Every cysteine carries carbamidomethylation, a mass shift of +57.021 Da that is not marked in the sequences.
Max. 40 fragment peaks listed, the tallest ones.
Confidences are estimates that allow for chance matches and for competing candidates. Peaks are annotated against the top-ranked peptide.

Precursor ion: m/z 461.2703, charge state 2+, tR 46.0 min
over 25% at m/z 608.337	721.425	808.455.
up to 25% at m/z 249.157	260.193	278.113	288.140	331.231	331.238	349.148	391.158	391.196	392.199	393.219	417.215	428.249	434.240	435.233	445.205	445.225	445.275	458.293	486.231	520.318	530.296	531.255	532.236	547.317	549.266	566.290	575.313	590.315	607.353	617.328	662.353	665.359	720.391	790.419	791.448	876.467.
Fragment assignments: 260.19 y2 +LK; 331.23 y3 +A; 445.28 y4 +N; 608.34 y5 +Y; 721.43 y6 +I; 808.46 y7 +S; 662.35 b6; 428.25 y4-NH3; 278.11 YN internal; 349.15 YNA internal; 391.20 IYN internal
Candidate peptides:
* LSIYNALK [0.99]
Elemental formula: C43H72N10O12 | Precursor mass error: -7.7 ppm | Bonds covered: 6 of 7 | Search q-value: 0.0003 | Protein: Plectin (PLEC, Q15149) | Residues: 3175-3182 | Residues the ladder does not order: L7-K8

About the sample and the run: The biological source of the sample is Homo sapiens. Sample conditions: strain: FreeStyle 293-F; material: cells; treatment: biotinylated GCGR agonist; dose: 1 µM; time: 10 min. Proteins were cut into peptides with trypsin.